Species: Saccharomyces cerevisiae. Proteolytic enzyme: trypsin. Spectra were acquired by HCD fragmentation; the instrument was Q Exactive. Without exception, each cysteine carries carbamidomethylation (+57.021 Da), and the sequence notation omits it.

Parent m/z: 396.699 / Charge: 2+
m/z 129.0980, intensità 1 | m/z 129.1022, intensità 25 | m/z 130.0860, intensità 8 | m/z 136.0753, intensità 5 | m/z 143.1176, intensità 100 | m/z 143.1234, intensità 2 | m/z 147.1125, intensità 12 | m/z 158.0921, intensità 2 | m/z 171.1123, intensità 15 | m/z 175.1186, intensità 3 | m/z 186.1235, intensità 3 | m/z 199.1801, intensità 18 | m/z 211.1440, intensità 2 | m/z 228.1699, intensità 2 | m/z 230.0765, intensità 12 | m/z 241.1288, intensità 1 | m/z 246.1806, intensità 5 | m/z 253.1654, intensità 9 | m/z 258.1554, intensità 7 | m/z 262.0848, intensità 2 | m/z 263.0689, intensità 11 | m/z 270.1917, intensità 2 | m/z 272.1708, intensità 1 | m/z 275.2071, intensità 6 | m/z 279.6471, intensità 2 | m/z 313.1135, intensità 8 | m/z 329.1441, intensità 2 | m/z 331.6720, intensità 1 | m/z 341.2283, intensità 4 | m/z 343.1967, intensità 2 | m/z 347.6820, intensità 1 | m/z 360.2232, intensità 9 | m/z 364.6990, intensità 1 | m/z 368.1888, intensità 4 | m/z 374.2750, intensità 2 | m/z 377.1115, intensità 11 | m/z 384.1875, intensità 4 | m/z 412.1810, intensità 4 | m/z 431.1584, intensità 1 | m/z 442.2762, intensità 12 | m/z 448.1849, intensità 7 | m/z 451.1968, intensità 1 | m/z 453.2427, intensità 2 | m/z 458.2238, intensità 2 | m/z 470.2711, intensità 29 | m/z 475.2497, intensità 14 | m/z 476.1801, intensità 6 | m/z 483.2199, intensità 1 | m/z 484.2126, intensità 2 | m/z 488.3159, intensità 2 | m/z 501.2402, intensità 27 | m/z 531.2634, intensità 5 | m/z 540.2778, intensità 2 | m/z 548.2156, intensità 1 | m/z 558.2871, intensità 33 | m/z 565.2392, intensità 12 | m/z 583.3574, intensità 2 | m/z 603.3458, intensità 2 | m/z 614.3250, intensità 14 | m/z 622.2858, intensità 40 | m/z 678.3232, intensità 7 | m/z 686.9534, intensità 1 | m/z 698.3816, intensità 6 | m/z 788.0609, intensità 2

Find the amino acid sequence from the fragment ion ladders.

At charge 2+, a precursor m/z of 396.699 gives a neutral mass of 791.383 Da.

y fragments, read from the C-terminus, starting with one water and one proton (19.018):
y1 147.1125: +128.0947 = K
y2 246.1806: +99.0681 = V
y3 360.2232: +114.0426 = N
y4 475.2497: +115.0265 = D
y5 622.2858: +147.0361 = M(+15.99)
Intact peptide (MH+) less the final y ion: 170.10 = a mass that would fit A + V, or G + L/I

Sequence with mass gaps: [gap 170.10]M(ox)DNVK.

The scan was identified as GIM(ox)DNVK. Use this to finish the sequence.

170.10 = GI (calculated 170.106)
Whole peptide: calculated 791.385 Da, measured 791.383.

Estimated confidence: 99%
Explained peaks:
a2+ 143.12
y5+ 622.29
y5-CH4SO+ 558.29
y1-H2O+ 129.10
b2+ 171.11
y4+ 475.25
y1+ 147.11
M(ox)DN internal 377.11
y3+ 360.22
y1-NH3+ 130.09
M(ox)DNV internal 476.18
y2+ 246.18
y6++ 368.19
y2-H2O+ 228.17
y4-NH3+ 458.22
y3-NH3+ 343.20
DNV internal 329.14
p-CH4SO++ 364.70
b5-CH4SO+ 483.22